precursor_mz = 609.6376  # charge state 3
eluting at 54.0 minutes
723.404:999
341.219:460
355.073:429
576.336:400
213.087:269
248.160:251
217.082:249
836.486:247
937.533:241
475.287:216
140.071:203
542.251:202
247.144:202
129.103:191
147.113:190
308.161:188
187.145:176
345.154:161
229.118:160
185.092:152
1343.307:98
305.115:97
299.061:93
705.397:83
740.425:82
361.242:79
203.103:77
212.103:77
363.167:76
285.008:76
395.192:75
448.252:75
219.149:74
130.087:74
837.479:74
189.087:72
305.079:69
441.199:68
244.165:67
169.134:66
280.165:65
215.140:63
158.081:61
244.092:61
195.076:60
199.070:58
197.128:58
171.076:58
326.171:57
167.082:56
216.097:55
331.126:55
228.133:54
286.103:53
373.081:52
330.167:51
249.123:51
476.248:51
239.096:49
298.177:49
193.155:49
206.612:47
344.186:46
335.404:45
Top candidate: ETIDTSDQTIFTNLTK
ID confidence: 99%
PTMs: none
Molecular formula: C78H127N19O31
Monoisotopic mass: 1825.8945 Da
Matched intensity: 61%
Observed mass: 1825.891 Da
Stretches of unproven order: E1-Q8
Labelled peaks:
- y1-H2O, 129.103
- y1-NH3, 130.087
- y1, 147.113
- int(TS-H2O), 171.076
- int(TI-CO), 187.145
- int(TS), 189.087
- int(TI-H2O), 197.128
- int(DT-H2O), 199.070
- a2, 203.103
- b2-H2O, 213.087
- int(TI), 215.140
- int(TN), 216.097
- int(DT), 217.082
- int(NL), 228.133
- int(ID), 229.118
- int(DQ), 244.092
- y2, 248.160
- int(FT), 249.123
- b3-H2O, 326.171
- int(TID), 330.167
- int(SDQ), 331.126
- int(FTN-H2O), 345.154
- y3, 361.242
- int(FTN), 363.167
- b4-H2O, 441.199
- y4, 475.287
- int(IFTN), 476.248
- b5-H2O, 542.251
- y5, 576.336
- y6-H2O, 705.397
- y6, 723.404
- y7, 836.486
- y8, 937.533

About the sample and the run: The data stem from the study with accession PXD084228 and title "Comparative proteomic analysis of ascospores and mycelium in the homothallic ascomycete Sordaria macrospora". Species: Sordaria macrospora. Sample details: genotype: wild type; medium: SWG medium. Proteins were cut into peptides with trypsin. The peptide ions were fragmented by HCD; the mass spectrometer was Q Exactive HF.